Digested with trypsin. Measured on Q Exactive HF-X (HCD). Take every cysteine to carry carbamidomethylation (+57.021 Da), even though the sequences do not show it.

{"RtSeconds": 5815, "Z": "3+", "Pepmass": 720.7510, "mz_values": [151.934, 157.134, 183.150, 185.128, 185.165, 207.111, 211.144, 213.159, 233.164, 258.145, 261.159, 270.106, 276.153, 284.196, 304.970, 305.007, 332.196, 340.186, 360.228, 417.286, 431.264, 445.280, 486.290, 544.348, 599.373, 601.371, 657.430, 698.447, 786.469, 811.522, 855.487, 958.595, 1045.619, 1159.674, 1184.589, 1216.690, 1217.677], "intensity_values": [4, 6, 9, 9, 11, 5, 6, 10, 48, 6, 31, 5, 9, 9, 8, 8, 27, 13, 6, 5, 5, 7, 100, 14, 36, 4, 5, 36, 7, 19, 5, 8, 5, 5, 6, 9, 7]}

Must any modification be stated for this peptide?
Modifications to report: none.

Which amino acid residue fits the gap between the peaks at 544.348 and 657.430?
The gap equals 113.082 and corresponds to leucine or isoleucine (L/I), which has a residue mass of 113.084.

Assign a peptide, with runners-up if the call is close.
FIAIVLESAGGGSFLVLPLEK - 0.99

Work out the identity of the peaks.
157.134 -> int. IA-CO, 183.150 -> int. LP-CO, 185.128 -> int. IA, 185.165 -> int. IV-CO, 211.144 -> int. LP, 213.159 -> int. IV, 233.164 -> a2, 258.145 -> y2-H2O, 261.159 -> b2, 276.153 -> y2, 284.196 -> int. AIV, 332.196 -> b3, 340.186 -> int. PLE, 360.228 -> int. FLV, 417.286 -> a4, 445.280 -> b4, 486.290 -> y4, 544.348 -> b5, 599.373 -> y5, 657.430 -> b6, 698.447 -> y6, 786.469 -> b7, 811.522 -> y7, 855.487 -> b8-H2O, 958.595 -> y8, 1045.619 -> y9, 1159.674 -> y11, 1216.690 -> y12